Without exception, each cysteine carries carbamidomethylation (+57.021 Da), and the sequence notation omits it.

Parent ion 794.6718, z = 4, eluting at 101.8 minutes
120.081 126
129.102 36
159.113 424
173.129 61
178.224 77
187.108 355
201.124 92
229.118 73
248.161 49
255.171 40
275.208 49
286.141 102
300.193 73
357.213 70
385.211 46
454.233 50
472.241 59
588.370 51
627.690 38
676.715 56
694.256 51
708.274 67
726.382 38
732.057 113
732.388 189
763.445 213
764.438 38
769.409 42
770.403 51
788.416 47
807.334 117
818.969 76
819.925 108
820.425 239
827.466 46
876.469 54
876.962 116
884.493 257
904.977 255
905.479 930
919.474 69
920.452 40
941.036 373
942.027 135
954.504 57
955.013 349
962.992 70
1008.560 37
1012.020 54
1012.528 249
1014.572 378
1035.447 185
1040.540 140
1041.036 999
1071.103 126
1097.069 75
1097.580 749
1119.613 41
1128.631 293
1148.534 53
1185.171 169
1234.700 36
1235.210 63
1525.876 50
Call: ISSCMEVLDLFLNQPHAVLSSFVLAEKK - 90%
Modified residues: only the fixed ones
Theoretical neutral mass: 3174.6457 Da
Explained intensity: 32%
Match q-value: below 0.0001
Organism: Mus musculus
Marked peaks:
- 120.081: F immonium
- 129.102: y1-H2O
- 173.129: a2
- 201.124: b2
- 275.208: y2
- 300.193: internal VLS
- 588.370: y5
- 627.690: y17 3+
- 676.715: y18 3+
- 708.274: b6
- 763.445: y14 2+
- 807.334: b7
- 818.969: y15-NH3 2+
- 827.466: y15 2+
- 884.493: y16 2+
- 941.036: y17 2+
- 1008.560: y9
- 1014.572: y18 2+
- 1035.447: b9
- 1071.103: y19 2+
- 1119.613: y20-H2O 2+
- 1128.631: y20 2+
- 1148.534: b10
- 1185.171: y21 2+
- 1234.700: y22 2+
- 1235.210: y22 2+ M+1
- 1525.876: y14

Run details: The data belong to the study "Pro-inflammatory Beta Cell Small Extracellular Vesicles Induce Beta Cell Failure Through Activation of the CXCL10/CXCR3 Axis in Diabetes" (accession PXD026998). The sample analysed here came from Mus musculus. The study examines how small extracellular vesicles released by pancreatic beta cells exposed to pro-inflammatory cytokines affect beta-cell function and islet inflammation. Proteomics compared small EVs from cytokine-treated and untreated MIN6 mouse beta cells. The sample: strain: MIN6; material: small extracellular vesicles from beta cells; treatment: pro-inflammatory cytokines. Digestion of the proteins employed trypsin. Instrument and fragmentation method: Orbitrap Fusion Lumos, HCD.